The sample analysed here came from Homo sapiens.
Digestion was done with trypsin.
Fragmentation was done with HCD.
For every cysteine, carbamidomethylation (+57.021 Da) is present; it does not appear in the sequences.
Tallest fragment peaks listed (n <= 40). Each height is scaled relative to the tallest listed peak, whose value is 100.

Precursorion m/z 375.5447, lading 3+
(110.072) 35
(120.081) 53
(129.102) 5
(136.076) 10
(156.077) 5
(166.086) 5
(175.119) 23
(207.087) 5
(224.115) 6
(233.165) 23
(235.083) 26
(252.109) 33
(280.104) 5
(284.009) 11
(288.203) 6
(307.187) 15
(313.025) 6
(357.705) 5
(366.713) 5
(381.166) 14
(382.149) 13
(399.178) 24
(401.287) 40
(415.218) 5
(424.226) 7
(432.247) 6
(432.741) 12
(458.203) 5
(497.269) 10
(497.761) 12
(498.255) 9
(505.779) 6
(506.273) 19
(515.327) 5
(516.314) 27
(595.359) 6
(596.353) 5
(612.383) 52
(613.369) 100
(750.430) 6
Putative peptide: LFNHPN(deam)ILR - firm, 99%
Matched intensity: 66% | Bonds covered: 8 of 8 | Protein: Serine/threonine-protein kinase 16 (STK16, O75716) | Location: 71-79 | Organism: Homo sapiens
Marked peaks:
110.072,H immonium
120.081,F immonium
175.119,y1
224.115,internal-NH-CO
233.165,a2
252.109,internal-NH
288.203,y2
307.187,y5^2+
399.178,internal-FNH
401.287,y3
424.226,y7-NH3^2+
432.741,y7^2+
497.761,y8-NH3^2+
506.273,y8^2+
516.314,y4
613.369,y5
750.430,y6